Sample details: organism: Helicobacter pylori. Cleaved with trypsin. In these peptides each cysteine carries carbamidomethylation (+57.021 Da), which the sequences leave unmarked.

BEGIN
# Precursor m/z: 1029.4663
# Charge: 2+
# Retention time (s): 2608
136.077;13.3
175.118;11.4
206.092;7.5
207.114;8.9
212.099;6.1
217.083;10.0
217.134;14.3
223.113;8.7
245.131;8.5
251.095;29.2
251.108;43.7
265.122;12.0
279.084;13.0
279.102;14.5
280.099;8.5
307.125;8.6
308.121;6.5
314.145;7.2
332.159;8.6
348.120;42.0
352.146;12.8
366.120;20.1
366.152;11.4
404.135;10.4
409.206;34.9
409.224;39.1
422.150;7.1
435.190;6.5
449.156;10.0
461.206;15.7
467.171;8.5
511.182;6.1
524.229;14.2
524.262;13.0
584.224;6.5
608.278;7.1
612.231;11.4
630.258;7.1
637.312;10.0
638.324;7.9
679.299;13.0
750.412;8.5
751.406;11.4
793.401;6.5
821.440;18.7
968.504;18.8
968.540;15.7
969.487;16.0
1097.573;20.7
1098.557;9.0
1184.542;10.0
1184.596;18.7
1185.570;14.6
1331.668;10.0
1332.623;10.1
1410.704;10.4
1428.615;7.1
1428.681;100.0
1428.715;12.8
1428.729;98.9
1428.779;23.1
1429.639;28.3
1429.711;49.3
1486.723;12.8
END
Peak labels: 175.118 y(1)+ +R, 409.224 y(3)+ +AY, 750.412 y(6)+ +LID, 821.440 y(7)+ +A, 968.504 y(8)+ +F, 1097.573 y(9)+ +E, 1184.596 y(10)+ +S, 1331.668 y(11)+ +F, 1428.715 y(12)+ +P, 279.102 b(2)+ +DY, 1410.704 y(12)-H2O+, 348.120 b(3)-H2O+, 511.182 b(4)-H2O+, 612.231 b(5)-H2O+, 332.159 int(PFS), 435.190 int(SEFA), 461.206 int(PFSE), 136.077 imm. Y
Ranking:
* DYSYTPFSEFALIDAYR (prob. 0.99)
PTMs: none
Formula: C97H132N20O30
Monoisotopic mass: 2056.9418 Da
Precursor mass error: -11.5 ppm
Matched intensity: 26%
Backbone bonds with an ion: 10 of 16
Observed mass: 2056.918 Da
Order not shown by the fragments: D1-Y2, S3-T5, L12-D14, A15-Y16